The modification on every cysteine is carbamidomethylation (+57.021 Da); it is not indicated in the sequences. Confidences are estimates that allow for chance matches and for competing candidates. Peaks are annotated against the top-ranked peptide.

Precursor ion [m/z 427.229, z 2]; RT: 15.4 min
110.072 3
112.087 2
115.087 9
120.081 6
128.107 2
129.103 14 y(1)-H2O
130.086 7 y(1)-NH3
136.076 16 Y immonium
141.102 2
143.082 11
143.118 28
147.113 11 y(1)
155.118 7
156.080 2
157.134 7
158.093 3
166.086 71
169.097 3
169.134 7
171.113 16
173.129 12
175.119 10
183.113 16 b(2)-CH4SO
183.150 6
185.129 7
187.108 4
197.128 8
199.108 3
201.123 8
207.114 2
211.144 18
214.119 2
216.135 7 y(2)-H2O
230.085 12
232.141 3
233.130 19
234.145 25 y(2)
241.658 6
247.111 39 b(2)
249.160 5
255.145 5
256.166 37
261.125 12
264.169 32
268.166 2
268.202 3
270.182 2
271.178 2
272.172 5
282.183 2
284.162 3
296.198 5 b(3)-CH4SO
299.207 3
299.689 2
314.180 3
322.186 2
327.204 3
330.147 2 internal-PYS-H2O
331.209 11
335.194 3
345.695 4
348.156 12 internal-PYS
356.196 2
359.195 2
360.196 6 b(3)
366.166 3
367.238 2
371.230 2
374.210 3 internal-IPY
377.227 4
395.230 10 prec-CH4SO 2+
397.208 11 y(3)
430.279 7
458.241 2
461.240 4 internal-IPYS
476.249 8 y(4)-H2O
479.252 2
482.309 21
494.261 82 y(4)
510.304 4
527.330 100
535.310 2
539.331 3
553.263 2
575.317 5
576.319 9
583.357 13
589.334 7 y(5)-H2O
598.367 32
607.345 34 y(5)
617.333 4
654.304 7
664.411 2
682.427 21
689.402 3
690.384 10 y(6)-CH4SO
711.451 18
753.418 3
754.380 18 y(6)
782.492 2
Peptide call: VM[Oxidation]IPYSK - secure, 99%
Modifications: oxidation on M2 | Molecular formula: C39H64N8O11S | Explained intensity: 33% | Backbone bonds with an ion: 6 of 6 | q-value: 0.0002 | Source protein: Protease, insulinase family/protease, insulinase family (VC_0554, Q9KUG7) | Protein positions: 48-54 | Precursor neutral mass: 852.443 Da | Residues the ladder does not order: none
Likely interfering peptide: AVVTPLPR, 2+, precursor 426.77. Ions: 171.11 (b(2)); 175.12 (y(1)); 270.18 (b(3)); 272.17 (y(2)); 371.23 (b(4)); 482.31 (y(4)); 583.36 (y(5)); 682.43 (y(6))

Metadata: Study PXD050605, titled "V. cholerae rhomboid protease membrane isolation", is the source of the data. Organism(s): Vibrio cholerae O1 biovar El Tor str. N16961. The sample: strain: N16961; material: membrane fraction; fraction: gel band 10. The protease used was trypsin. The instrument in this experiment was Orbitrap Fusion Lumos.